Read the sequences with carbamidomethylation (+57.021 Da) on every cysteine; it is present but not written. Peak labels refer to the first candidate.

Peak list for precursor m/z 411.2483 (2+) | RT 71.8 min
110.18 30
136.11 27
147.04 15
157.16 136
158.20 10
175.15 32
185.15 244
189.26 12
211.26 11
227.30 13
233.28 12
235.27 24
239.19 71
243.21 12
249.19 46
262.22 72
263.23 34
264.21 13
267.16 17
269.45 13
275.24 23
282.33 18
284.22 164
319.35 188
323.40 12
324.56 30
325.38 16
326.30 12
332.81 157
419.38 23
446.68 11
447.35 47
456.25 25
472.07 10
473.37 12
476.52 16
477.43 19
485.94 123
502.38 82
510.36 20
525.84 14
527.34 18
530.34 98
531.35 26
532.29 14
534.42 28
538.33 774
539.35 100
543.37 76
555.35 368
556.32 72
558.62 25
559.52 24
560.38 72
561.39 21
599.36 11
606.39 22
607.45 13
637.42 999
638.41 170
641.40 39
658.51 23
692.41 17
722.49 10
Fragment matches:
y5: 637.42
y4: 538.33
b2: 185.15
y5²⁺: 319.35
y5 M+1: 638.41
b3: 284.22
a2 or y1-H2O: 157.16
y4 M+1: 539.35
b5: 560.38
y2: 262.22
b4: 447.35
y1: 175.15
Imm-Y: 136.11
a4: 419.38
b5 M+1: 561.39
Match: ALVYLSR
Certainty: very strong, 98%
PTMs: none
Chemical formula: C38H64N10O10
Calculated monoisotopic mass: 820.4807 Da
Share of listed intensity explained: 63%
Backbone bonds with an ion: 5 of 6
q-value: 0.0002
Measured neutral mass: 820.482 Da

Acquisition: Sample details: organism: Bdellovibrio bacteriovorus; material: cells; extract: sucrose gradient top fraction (soluble cytosolic proteins); method: LTQ Orbitrap Velos, CID, 120 min stepped gradient. Digestion was done with trypsin. Fragmentation = CID. Fragment tolerance: 0.5 m/z.